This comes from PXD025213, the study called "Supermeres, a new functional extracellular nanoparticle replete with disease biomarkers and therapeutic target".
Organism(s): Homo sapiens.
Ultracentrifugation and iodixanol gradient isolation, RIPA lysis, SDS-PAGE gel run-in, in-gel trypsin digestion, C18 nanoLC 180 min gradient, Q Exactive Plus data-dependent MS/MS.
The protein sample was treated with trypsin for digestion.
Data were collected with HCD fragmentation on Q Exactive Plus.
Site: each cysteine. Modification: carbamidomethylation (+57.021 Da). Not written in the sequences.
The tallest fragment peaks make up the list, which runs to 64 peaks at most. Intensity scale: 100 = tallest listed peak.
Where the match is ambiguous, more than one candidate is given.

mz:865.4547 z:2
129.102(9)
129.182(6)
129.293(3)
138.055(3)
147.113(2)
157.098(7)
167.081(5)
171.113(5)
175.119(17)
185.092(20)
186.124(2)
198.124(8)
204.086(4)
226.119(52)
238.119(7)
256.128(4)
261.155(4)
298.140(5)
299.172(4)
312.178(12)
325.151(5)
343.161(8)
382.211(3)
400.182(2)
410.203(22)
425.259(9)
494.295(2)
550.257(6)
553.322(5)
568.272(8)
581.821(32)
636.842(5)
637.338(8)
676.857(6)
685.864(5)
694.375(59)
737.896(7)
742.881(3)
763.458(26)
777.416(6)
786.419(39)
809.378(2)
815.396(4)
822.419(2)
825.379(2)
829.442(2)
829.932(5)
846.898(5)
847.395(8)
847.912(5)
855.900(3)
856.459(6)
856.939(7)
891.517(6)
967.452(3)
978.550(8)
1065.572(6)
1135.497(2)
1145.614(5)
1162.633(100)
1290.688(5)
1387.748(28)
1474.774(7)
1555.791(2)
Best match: ASPSPQPSSQPLQIHR (99%)
Modifications: none
Matched intensity: 86%
Bond coverage: 14 of 15
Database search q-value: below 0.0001
Protein match: Echinoderm microtubule-associated protein-like 4 (EML4, Q9HC35)
Observed mass: 1728.895 Da
Residues whose order the peaks leave open: P11-L12
Matched peaks: y10 = 1162.633, y12++ = 694.375, PQ internal = 226.119, y14++ = 786.419, y10++ = 581.821, y12 = 1387.748, y6 = 763.458, PSPQ internal = 410.203, SP internal = 185.092, y1 = 175.119, y2 = 312.178, y3 = 425.259, PQ-CO internal = 198.124, y8 = 978.550, b4 = 343.161, b6 = 568.272, y11-NH3++ = 637.338, b3-H2O = 238.119, SP-CO internal = 157.098, p-NH3++ = 856.939, y13++ = 737.896, y13 = 1474.774, p-H2O++ = 856.459, y14-H2O++ = 777.416, y9 = 1065.572, b6-H2O = 550.257, y7 = 891.517, y10-NH3 = 1145.614, y11 = 1290.688, SP-H2O internal = 167.081, y12-NH3++ = 685.864, y4 = 553.322, y15++ = 829.932, b4-H2O = 325.151, y11-H2O++ = 636.842, b3 = 256.128, b10 = 967.452, b15 = 1555.791, QPSS internal = 400.182